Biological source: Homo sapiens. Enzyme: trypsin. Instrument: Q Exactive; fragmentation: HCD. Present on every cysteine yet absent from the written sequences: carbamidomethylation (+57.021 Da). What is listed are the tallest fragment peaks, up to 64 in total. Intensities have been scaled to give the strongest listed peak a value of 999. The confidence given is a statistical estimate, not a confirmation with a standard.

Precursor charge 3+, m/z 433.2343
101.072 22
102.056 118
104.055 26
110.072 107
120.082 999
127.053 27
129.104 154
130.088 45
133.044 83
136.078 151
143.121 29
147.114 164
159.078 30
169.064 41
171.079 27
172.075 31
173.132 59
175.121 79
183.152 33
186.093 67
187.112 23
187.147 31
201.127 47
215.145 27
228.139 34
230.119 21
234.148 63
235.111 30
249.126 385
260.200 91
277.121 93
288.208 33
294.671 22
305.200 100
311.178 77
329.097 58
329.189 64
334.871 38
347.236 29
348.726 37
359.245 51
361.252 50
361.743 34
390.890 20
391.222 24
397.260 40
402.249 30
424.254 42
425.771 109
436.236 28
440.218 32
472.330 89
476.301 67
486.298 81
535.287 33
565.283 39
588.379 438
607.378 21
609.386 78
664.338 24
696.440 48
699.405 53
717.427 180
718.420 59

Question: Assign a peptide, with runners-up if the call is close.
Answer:
- EGCTGALHILAR	99%

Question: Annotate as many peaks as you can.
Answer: 175.121: y1 | 359.245: y3 | 472.330: y4 | 609.386: y5 | 305.200: y5++ | 361.743: y6++ | 397.260: y7++ | 425.771: y8++ | 476.301: y9++ | 169.064: b2-H2O | 329.097: b3-H2O | 102.056: a1 | 159.078: a2 | 110.072: imm H | 133.044: imm C(cam)